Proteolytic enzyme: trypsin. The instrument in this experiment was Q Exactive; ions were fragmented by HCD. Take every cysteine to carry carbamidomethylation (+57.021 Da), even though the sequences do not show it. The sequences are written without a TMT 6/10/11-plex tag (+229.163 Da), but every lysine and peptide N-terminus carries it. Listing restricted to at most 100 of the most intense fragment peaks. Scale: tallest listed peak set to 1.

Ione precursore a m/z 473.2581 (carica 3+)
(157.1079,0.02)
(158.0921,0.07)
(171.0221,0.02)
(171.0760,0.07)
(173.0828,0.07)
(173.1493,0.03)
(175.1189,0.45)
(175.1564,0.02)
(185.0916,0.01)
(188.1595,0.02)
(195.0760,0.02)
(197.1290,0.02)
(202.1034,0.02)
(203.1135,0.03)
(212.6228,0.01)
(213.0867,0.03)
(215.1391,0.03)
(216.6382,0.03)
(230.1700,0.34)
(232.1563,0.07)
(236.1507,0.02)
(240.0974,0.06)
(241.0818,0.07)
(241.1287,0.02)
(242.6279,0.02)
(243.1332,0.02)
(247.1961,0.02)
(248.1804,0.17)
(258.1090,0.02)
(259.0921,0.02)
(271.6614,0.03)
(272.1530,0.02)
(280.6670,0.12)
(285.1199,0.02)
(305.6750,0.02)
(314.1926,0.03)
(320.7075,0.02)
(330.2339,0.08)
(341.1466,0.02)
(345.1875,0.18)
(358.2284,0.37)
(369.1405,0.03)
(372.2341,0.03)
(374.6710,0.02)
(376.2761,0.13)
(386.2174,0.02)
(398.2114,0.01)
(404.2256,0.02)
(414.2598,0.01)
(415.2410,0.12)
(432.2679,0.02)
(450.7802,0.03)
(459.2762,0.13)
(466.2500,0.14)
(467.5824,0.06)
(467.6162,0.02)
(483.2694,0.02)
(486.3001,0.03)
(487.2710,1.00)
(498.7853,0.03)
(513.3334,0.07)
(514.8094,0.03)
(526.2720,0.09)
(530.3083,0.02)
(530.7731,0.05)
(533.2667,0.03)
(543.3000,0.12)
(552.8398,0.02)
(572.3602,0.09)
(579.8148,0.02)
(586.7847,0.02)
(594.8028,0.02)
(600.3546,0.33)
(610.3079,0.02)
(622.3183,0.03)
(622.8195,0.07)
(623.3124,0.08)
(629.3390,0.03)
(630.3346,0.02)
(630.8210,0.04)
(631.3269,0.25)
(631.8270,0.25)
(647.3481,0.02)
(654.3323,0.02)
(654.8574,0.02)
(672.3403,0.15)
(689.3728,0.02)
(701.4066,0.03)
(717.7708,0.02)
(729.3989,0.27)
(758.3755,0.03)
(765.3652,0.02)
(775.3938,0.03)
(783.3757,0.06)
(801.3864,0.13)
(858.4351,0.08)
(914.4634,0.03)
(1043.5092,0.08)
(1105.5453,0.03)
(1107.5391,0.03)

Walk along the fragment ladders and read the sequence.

Taking the precursor at m/z 473.2581 with its charge of 3+, we get a neutral mass of 1416.752 Da.

Start at 19.018 (water plus a proton) and follow the y series from the C-terminus:
y1 175.1189: +156.1011 = R
y3 432.2679: +257.1490 = a gap consistent with R + T
y5 689.3728: +257.1049 = a gap consistent with A + W, or E + Q
The gap from the last y ion to the whole peptide (MH+) is 728.39, which corresponds to an unresolved gap

Take a proton (1.007) as the start and read the b series from the N-terminus:
b1 358.2284: +357.2211 = Q with the terminal +229.16
b2 487.2710: +129.0426 = E
b3 600.3546: +113.0836 = L/I
b4 729.3989: +129.0443 = E
b5 858.4351: +129.0362 = E

Between the cleavages of b 858.4351 and y 432.2679, by the precursor mass: 128.06 = Q

From these steps alone: QELEEQ<257.1490>R. Mass does not tell L from I, so L stands for either.

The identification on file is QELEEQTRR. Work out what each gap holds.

TR accounts for the 257.1490 gap (calc. 257.149).
Peptide mass: 1416.752 Da (calculated).

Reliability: 99%
Assignments:
- 487.2710: b2
- 175.1189: y1
- 358.2284: b1
- 230.1700: tag ion
- 600.3546: b3
- 729.3989: b4
- 345.1875: y5++
- 672.3403: y5-NH3
- 466.2500: y7++
- 459.2762: a2
- 801.3864: y6-NH3
- 543.3000: y4-NH3
- 415.2410: y3-NH3
- 280.6670: y4++
- 572.3602: a3
- 1043.5092: y8-NH3
- 858.4351: b5
- 330.2339: a1
- 158.0921: y1-NH3
- 241.0818: internal-EE-H2O
- 467.5824: precursor-NH3+++
- 240.0974: internal-EQ-H2O
- 530.7731: y8++
- 914.4634: y7-NH3
- 216.6382: y3++
- 215.1391: internal-EL-CO
- 314.1926: y2-NH3
- 701.4066: a4
- 271.6614: y4-H2O++
- 432.2679: y3
- 272.1530: y4-NH3++
- 258.1090: internal-EQ
- 157.1079: y1-H2O
- 243.1332: internal-EL
- 689.3728: y5
- 259.0921: internal-EE
- 386.2174: internal-QTR
- 414.2598: y3-H2O